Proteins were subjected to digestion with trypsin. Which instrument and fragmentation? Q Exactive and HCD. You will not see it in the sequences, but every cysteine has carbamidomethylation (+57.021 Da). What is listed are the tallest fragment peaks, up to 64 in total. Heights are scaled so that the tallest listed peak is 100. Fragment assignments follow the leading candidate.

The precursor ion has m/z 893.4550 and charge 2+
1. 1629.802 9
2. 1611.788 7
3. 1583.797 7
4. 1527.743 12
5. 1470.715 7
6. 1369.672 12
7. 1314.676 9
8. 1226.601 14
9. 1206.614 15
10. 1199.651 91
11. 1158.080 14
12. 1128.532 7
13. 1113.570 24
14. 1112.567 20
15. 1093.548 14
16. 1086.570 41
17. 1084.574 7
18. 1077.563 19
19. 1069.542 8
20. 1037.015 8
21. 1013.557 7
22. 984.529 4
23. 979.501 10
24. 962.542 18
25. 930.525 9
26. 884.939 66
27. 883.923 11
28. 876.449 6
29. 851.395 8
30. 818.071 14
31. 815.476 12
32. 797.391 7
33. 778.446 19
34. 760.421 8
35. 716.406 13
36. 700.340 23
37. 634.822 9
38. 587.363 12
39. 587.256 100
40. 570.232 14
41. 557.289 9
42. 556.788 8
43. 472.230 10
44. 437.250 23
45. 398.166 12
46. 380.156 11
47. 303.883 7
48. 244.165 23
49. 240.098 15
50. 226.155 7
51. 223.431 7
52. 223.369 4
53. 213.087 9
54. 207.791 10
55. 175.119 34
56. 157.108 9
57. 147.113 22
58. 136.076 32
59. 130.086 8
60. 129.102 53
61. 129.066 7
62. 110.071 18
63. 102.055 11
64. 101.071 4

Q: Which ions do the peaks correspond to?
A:
imm(Q)	101.071
imm(E)	102.055
imm(Y)	136.076
y1-H2O	157.108
y1	175.119
b3	472.230
b4-NH3	570.232
b4	587.256
b5	700.340
b6	797.391
prec-NH3^2	884.939
y9-NH3	1069.542
y9	1086.570
b9	1093.548
y10	1199.651
y11	1314.676
a13	1583.797
b13	1611.788
y13	1629.802

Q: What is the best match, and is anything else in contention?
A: {"RWEDLPPQAQNYIR": "99%"}

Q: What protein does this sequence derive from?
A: Adenylosuccinate synthetase isozyme 1 (ADSS1, Q8N142), residues 418 to 431.

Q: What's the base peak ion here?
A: The peak at m/z 587.256 is b4: the first 4 residues (RWED), charge 1+.

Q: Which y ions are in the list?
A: y1, y9, y10, y11 and y13.